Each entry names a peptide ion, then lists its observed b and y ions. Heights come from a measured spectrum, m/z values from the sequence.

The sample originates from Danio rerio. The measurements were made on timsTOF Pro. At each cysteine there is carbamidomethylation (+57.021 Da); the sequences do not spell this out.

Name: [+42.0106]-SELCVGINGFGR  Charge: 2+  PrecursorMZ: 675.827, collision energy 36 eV
m/z=232.140, rel=14, assignment=y2
m/z=259.092, rel=57, assignment=b2
m/z=372.177, rel=100, assignment=b3
m/z=379.209, rel=27, assignment=y3
m/z=436.230, rel=10, assignment=y4
m/z=532.207, rel=39, assignment=b4
m/z=550.273, rel=33, assignment=y5
m/z=631.276, rel=13, assignment=b5
m/z=663.357, rel=32, assignment=y6
m/z=688.297, rel=21, assignment=b6
m/z=720.379, rel=22, assignment=y7
m/z=819.447, rel=35, assignment=y8
m/z=972.445, rel=15, assignment=b9
m/z=979.478, rel=62, assignment=y9
m/z=1092.562, rel=7, assignment=y10

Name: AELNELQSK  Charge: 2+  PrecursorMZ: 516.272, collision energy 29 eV
m/z=201.087, rel=28, assignment=b2
m/z=234.145, rel=72, assignment=y2
m/z=314.171, rel=52, assignment=b3
m/z=362.203, rel=32, assignment=y3
m/z=428.214, rel=31, assignment=b4
m/z=475.287, rel=33, assignment=y4
m/z=557.257, rel=11, assignment=b5
m/z=604.330, rel=62, assignment=y5
m/z=718.373, rel=100, assignment=y6
m/z=831.457, rel=62, assignment=y7
m/z=960.500, rel=51, assignment=y8

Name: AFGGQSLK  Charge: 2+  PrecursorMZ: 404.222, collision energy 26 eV
m/z=260.197, rel=40, assignment=y2
m/z=276.134, rel=32, assignment=b3
m/z=347.229, rel=34, assignment=y3
m/z=461.214, rel=20, assignment=b5
m/z=475.287, rel=14, assignment=y4
m/z=532.309, rel=30, assignment=y5
m/z=589.330, rel=100, assignment=y6
m/z=736.399, rel=17, assignment=y7

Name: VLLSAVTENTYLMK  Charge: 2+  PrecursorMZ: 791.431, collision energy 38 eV
m/z=213.160, rel=48, assignment=b2
m/z=278.153, rel=45, assignment=y2
m/z=326.244, rel=85, assignment=b3
m/z=391.237, rel=45, assignment=y3
m/z=413.276, rel=73, assignment=b4
m/z=484.313, rel=33, assignment=b5
m/z=554.301, rel=69, assignment=y4
m/z=583.381, rel=51, assignment=b6
m/z=655.348, rel=34, assignment=y5
m/z=684.429, rel=32, assignment=b7
m/z=769.391, rel=42, assignment=y6
m/z=813.472, rel=32, assignment=b8
m/z=898.434, rel=81, assignment=y7
m/z=927.515, rel=25, assignment=b9
m/z=999.482, rel=61, assignment=y8
m/z=1028.562, rel=8, assignment=b10
m/z=1098.550, rel=33, assignment=y9
m/z=1169.587, rel=38, assignment=y10
m/z=1191.626, rel=37, assignment=b11
m/z=1256.619, rel=100, assignment=y11
m/z=1304.710, rel=42, assignment=b12
m/z=1369.703, rel=36, assignment=y12
m/z=1482.787, rel=15, assignment=y13

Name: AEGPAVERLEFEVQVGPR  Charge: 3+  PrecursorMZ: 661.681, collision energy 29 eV
m/z=201.087, rel=28, assignment=b2
m/z=258.108, rel=26, assignment=b3
m/z=272.172, rel=26, assignment=y2
m/z=278.664, rel=36, assignment=y5^2+
m/z=328.198, rel=21, assignment=y6^2+
m/z=329.193, rel=80, assignment=y3
m/z=355.161, rel=43, assignment=b4
m/z=392.719, rel=39, assignment=y7^2+
m/z=405.709, rel=17, assignment=b8^2+
m/z=426.198, rel=36, assignment=b5
m/z=428.262, rel=85, assignment=y4
m/z=462.251, rel=28, assignment=b9^2+
m/z=466.253, rel=27, assignment=y8^2+
m/z=525.267, rel=26, assignment=b6
m/z=526.772, rel=20, assignment=b10^2+
m/z=530.775, rel=27, assignment=y9^2+
m/z=556.320, rel=100, assignment=y5
m/z=587.317, rel=9, assignment=y10^2+
m/z=600.306, rel=18, assignment=b11^2+
m/z=654.309, rel=15, assignment=b7
m/z=655.389, rel=55, assignment=y6
m/z=664.828, rel=27, assignment=b12^2+
m/z=665.367, rel=38, assignment=y11^2+
m/z=714.362, rel=25, assignment=b13^2+
m/z=729.889, rel=30, assignment=y12^2+
m/z=778.391, rel=24, assignment=b14^2+
m/z=779.423, rel=46, assignment=y13^2+
m/z=784.431, rel=74, assignment=y7
m/z=810.410, rel=13, assignment=b8
m/z=814.941, rel=60, assignment=y14^2+
m/z=827.925, rel=19, assignment=b15^2+
m/z=856.436, rel=25, assignment=b16^2+
m/z=863.468, rel=38, assignment=y15^2+
m/z=891.979, rel=12, assignment=y16^2+
m/z=923.495, rel=5, assignment=b9
m/z=931.500, rel=45, assignment=y8
m/z=956.500, rel=28, assignment=y17^2+
m/z=1052.537, rel=5, assignment=b10
m/z=1060.542, rel=20, assignment=y9
m/z=1173.626, rel=10, assignment=y10
m/z=1199.605, rel=38, assignment=b11
m/z=1328.648, rel=14, assignment=b12
m/z=1427.717, rel=4, assignment=b13

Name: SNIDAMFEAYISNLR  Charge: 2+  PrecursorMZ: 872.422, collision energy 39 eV
m/z=430.193, rel=100, assignment=b4
m/z=489.278, rel=38, assignment=y4
m/z=501.230, rel=13, assignment=b5
m/z=602.362, rel=44, assignment=y5
m/z=632.271, rel=62, assignment=b6
m/z=765.425, rel=31, assignment=y6
m/z=779.339, rel=30, assignment=b7
m/z=965.505, rel=17, assignment=y8
m/z=1112.573, rel=51, assignment=y9